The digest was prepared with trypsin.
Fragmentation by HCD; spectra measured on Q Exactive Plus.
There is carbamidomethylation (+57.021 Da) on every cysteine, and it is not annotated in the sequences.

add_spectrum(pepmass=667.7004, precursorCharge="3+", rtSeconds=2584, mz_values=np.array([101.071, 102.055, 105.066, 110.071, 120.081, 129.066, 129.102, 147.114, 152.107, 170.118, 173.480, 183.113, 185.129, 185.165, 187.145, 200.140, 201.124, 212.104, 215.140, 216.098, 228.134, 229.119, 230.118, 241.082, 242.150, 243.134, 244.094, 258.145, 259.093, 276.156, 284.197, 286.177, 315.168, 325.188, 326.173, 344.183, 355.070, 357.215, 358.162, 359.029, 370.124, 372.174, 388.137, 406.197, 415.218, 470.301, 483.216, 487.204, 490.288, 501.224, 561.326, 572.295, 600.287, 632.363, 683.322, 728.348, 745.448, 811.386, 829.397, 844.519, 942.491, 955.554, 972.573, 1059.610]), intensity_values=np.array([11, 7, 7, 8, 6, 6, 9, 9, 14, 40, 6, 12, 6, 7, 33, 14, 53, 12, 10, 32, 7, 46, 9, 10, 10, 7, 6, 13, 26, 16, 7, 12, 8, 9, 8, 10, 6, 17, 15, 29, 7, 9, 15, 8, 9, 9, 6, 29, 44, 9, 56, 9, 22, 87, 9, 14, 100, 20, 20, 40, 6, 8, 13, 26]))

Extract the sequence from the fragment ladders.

The neutral mass of the precursor (m/z 667.7004, 3+) is 2000.079 Da.

y ladder (C-terminus first), start = water + proton (19.018):
y1 147.114: +128.096 = K
y2 276.156: +129.042 = E
y ion 490.288: +214.132 = a gap consistent with L/I + T
y ion 561.326: +71.038 = A
y ion 632.363: +71.037 = A
y ion 745.448: +113.085 = L/I
y ion 844.519: +99.071 = V
y ion 972.573: +128.054 = Q
y ion 1059.610: +87.037 = S
Intact peptide (MH+) less the final y ion: 941.48 = a gap (residues unknown)

b series | from N-terminus | start H+ (1.007):
b2 229.119: +228.112 = a gap consistent with D + L/I, or E + V, or M + P
b3 358.162: +129.043 = E
b4 487.204: +129.042 = E
b5 600.287: +113.083 = L/I
b6 728.348: +128.061 = Q
b7 829.397: +101.049 = T

Across the two ladders, b 829.397 to the complement of y 1059.610: 113.09 = L/I

Partial sequence: {228.112}EELQTLSQVLAA{214.132}EK. Mass does not tell L from I, so L stands for either.

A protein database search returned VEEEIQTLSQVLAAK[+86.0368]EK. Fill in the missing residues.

The gap of 228.112 is VE, calculated 228.111.
The gap of 214.132 is K[+86.0368], calculated 214.132.
The peptide's calculated mass is 2000.068 Da.

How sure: fairly high, 90%
Annotated peaks: [(147.114, "y1"), (276.156, "y2"), (490.288, "y3"), (561.326, "y4"), (632.363, "y5"), (745.448, "y6"), (844.519, "y7"), (972.573, "y8"), (1059.610, "y9"), (229.119, "b2"), (358.162, "b3"), (487.204, "b4"), (600.287, "b5"), (728.348, "b6"), (829.397, "b7"), (129.102, "y1-H2O"), (258.145, "y2-H2O"), (955.554, "y8-NH3"), (811.386, "b7-H2O"), (201.124, "a2"), (572.295, "a5"), (185.129, "internal LA"), (187.145, "internal TL-CO"), (200.140, "internal QV-CO"), (215.140, "internal TL"), (216.098, "internal SQ"), (228.134, "internal QV"), (241.082, "internal EE-H2O"), (242.150, "internal IQ"), (243.134, "internal EI"), (259.093, "internal EE"), (284.197, "internal VLA"), (286.177, "internal AK[+86.0368]"), (315.168, "internal SQV"), (326.173, "internal K[+86.0368]E-H2O"), (344.183, "internal K[+86.0368]E"), (357.215, "internal AAK[+86.0368]"), (370.124, "internal EEE-H2O"), (388.137, "internal EEE"), (415.218, "internal AK[+86.0368]E"), (470.301, "internal LAAK[+86.0368]"), (501.224, "internal EEEI"), (101.071, "imm(Q)"), (102.055, "imm(E)")]